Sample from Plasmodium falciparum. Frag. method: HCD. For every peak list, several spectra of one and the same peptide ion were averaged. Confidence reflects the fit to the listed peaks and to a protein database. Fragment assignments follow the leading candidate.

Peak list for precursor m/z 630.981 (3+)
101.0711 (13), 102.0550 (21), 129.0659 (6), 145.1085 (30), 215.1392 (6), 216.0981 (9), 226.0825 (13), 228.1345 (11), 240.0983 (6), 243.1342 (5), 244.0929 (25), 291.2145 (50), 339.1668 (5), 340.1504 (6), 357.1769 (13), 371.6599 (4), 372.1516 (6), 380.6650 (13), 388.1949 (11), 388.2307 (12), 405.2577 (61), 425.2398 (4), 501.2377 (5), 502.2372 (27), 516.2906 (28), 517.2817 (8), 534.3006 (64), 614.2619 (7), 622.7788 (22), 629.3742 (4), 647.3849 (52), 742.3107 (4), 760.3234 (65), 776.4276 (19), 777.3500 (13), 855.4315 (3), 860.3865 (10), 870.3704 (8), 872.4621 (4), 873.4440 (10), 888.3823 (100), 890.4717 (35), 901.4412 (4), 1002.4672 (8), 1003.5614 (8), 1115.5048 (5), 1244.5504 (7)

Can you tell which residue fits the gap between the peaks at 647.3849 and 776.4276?
The gap amounts to 129.0427; the matching residue is glutamate (E) at residue mass 129.0426.

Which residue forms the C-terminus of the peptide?
Lysine, symbol K.

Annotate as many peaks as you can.
y1 +K(+144.10) = 291.21; y2 +N = 405.26; y3 +E = 534.30; y4 +L = 647.38; y5 +E = 776.43; y6 +N = 890.47; y7 +I = 1003.56; b2 +(+144.10)-NE = 388.19; b3 +N = 502.24; b5 +EE = 760.32; b6 +Q = 888.38; b8 +IN = 1115.50; b9 +E = 1244.55; y2-NH3 = 388.23; y3-H2O = 516.29; y4-H2O = 629.37; y6-H2O = 872.46; y6-NH3 = 873.44; b5-H2O = 742.31; b6-H2O = 870.37; a6 = 860.39; EL-CO internal = 215.14; EN-CO internal = 216.10; EN-H2O internal = 226.08; IN internal = 228.13; EL internal = 243.13; EN internal = 244.09; INE-H2O internal = 339.17; INE internal = 357.18; immonium Q = 101.07; immonium E = 102.06; whole tag = 145.11

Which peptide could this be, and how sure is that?
(+144.10)-NENEEQINELENK(+144.10) 99%

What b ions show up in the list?
b2, b3, b5, b6, b8 and b9.

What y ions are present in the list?
y1, y2, y3, y4, y5, y6 and y7.

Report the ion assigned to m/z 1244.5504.
The identity of the m/z 1244.5504 peak is b9: the first 9 residues (NENEEQINE), charge 1+.